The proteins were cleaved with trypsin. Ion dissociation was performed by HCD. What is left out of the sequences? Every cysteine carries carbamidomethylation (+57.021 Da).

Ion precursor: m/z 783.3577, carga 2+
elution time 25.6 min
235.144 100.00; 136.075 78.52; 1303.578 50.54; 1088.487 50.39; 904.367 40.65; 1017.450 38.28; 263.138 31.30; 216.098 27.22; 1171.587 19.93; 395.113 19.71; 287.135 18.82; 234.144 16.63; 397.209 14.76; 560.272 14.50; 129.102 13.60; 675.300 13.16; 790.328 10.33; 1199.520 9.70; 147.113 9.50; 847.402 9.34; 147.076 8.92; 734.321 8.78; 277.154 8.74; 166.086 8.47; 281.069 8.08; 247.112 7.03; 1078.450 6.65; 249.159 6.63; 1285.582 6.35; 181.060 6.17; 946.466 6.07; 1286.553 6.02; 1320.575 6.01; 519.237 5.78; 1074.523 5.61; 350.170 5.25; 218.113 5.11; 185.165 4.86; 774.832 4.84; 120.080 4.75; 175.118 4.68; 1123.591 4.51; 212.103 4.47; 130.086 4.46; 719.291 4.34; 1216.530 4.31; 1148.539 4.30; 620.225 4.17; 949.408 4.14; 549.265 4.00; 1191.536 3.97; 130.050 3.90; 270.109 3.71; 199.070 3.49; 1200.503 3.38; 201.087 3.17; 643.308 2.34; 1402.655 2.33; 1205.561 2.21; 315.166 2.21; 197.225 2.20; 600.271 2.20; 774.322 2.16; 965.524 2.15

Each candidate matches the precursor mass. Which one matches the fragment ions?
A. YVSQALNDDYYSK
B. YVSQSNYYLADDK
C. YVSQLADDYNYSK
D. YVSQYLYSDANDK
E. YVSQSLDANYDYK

YVSQALNDDYYSK, candidate A. The b and y ions that match come to 14 for A, 7 for B, 10 for C, 7 for D and 7 for E.

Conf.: confident
What each peak is: 129.102 = y1-H2O+, 130.086 = y1-NH3+, 136.075 = imm Y, 147.113 = y1+, 216.098 = internal SQ, 234.144 = y2+, 235.144 = a2+, 263.138 = b2+, 287.135 = internal SQA, 315.166 = internal VSQ, 350.170 = b3+, 397.209 = y3+, 549.265 = b5+, 560.272 = y4+, 675.300 = y5+, 790.328 = y6+, 904.367 = y7+, 1017.450 = y8+, 1088.487 = y9+, 1199.520 = y10-NH3+, 1286.553 = y11-NH3+, 1303.578 = y11+, 1402.655 = y12+